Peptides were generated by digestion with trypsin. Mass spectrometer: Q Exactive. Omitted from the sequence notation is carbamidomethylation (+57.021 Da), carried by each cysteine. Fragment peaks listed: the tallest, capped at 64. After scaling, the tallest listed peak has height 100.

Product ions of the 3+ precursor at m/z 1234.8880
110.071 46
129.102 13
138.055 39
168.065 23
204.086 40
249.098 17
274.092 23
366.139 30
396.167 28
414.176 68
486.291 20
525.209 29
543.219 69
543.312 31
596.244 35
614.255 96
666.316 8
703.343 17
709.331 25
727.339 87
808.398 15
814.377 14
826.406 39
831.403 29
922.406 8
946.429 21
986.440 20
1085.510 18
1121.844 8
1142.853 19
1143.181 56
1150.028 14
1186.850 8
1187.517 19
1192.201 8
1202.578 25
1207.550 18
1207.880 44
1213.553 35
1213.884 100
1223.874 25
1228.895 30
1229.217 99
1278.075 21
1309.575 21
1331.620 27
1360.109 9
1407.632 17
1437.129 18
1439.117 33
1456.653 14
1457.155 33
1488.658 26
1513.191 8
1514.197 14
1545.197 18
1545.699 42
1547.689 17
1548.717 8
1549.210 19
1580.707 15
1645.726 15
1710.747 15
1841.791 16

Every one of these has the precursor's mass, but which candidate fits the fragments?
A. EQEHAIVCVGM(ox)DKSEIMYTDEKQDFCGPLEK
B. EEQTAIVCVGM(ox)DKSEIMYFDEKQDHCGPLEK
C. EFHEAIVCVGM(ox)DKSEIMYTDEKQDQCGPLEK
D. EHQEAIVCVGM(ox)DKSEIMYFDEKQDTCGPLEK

Answer: C
The b and y ion matches total 3 for A, 3 for B, 25 for C and 3 for D.

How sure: fairly high
Assignments: precursor-CH4SO+++ isotope at 1213.884, precursor-NH3+++ at 1229.217, b5 at 614.255, b6 at 727.339, b4 at 543.219, b3 at 414.176, y29+++ isotope at 1143.181, immonium H at 110.071, y26++ isotope at 1545.699, b7 at 826.406, precursor-CH4SO+++ at 1213.553, b5-H2O at 596.244, y24++ at 1439.117, y25-CH4SO++ isotope at 1457.155, y5 at 543.312, y7 at 831.403, b4-H2O at 525.209, b3-H2O at 396.167, y11 at 1331.620, y25++ at 1488.658, b6-H2O at 709.331, y10 at 1202.578, y8 at 946.429, y22++ at 1309.575, b8 at 986.440, y4 at 486.291, y27-CH4SO++ isotope at 1549.210, y29+++ at 1142.853, y26++ at 1545.197, b9 at 1085.510, y20++ at 1207.550, y6 at 703.343, y13 at 1547.689, y15 at 1841.791, y14 at 1710.747, y27++ at 1580.707, b7-H2O at 808.398, y19++ at 1150.028, y7-NH3 at 814.377, y25-CH4SO++ at 1456.653, y1-H2O at 129.102, y27-CH4SO++ at 1548.717, y11++ at 666.316, y26-CH4SO++ at 1513.191